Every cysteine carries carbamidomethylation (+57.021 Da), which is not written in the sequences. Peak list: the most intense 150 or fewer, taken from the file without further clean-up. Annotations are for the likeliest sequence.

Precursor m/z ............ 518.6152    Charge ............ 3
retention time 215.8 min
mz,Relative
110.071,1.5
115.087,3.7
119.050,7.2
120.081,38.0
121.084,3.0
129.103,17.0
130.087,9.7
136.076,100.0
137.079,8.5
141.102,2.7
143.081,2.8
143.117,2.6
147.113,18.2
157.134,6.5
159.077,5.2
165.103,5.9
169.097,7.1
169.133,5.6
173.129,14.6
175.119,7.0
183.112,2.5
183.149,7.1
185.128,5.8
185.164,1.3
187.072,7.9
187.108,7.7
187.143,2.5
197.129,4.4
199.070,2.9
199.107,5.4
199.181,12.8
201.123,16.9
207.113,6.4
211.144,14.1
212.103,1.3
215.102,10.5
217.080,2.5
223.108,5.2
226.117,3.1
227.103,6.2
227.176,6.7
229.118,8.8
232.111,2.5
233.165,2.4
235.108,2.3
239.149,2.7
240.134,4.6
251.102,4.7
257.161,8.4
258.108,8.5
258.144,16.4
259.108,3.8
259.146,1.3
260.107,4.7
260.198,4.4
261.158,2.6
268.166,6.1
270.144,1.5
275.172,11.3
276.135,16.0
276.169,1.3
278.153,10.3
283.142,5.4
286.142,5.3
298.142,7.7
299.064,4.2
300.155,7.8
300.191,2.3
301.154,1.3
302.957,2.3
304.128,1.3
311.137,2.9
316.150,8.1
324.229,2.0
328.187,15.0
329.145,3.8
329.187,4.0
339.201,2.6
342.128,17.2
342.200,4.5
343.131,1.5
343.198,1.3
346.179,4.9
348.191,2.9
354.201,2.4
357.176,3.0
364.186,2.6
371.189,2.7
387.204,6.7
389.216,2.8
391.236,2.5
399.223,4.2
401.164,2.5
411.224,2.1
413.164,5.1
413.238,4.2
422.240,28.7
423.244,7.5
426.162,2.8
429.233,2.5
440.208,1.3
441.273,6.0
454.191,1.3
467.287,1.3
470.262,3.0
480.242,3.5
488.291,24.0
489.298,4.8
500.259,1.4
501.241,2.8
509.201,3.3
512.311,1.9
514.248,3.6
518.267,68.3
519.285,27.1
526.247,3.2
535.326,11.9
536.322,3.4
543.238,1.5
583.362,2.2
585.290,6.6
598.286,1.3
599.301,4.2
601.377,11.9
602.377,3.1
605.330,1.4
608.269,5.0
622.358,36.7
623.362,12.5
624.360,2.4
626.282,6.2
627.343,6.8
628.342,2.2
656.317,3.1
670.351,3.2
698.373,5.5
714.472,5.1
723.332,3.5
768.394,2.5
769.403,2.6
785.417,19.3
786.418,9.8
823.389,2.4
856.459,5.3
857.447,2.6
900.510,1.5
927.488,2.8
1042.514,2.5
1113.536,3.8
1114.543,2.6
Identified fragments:
115.087	AA-CO internal
120.081	Imm-F
121.084	Imm-F iso1
129.103	y1-H2O
130.087	y1-NH3
136.076	Imm-Y
137.079	Imm-Y iso1
143.081	AA internal
147.113	y1
157.134	IA-CO internal
159.077	AD-CO internal
173.129	SI-CO internal
183.112	SI-H2O internal
185.128	IA internal
187.072	AD internal
187.108	a2
199.181	II-CO internal
201.123	SI internal
207.113	AY-CO internal
215.102	b2
223.108	YS-CO internal
227.176	II internal
229.118	DI internal
233.165	IF-CO internal
235.108	AY internal
251.102	YS internal
257.161	y2-H2O
258.108	ADA internal
258.144	y2-NH3
259.146	y2-NH3 iso1
261.158	IF internal
268.166	y4 2+
275.172	y2
276.135	FQ internal
300.155	IAD internal
300.191	a3
328.187	b3
329.145	ADAA internal
329.187	b3 iso1
342.200	DII internal
346.179	YSI-H2O internal
348.191	SIF internal
364.186	YSI internal
389.216	IFQ internal
413.238	DIIA internal
422.240	y3
423.244	y3 iso1
441.273	b4
512.311	b5
535.326	y4
605.330	y5-NH3
622.358	y5
623.362	y5 iso1
624.360	y5 iso2
627.343	b6
628.342	b6 iso1
698.373	b7
768.394	y6-NH3
769.403	b8
785.417	y6
786.418	y6 iso1
856.459	y7
927.488	y8
1042.514	y9
Match: VDIIADAAYSIFQK (prob. 99%)
Chemical formula: C72H112N16O22
Precursor mass error: +6.5 ppm
Share of listed intensity explained: 58%
Bonds covered: 12 of 13
Order not fixed by the main ion series: V1-D2

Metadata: The origin of the sample is Homo sapiens. Sample details: material: cell line; strain: CAOV3. The proteins were cleaved with trypsin. Method used for fragmentation: HCD.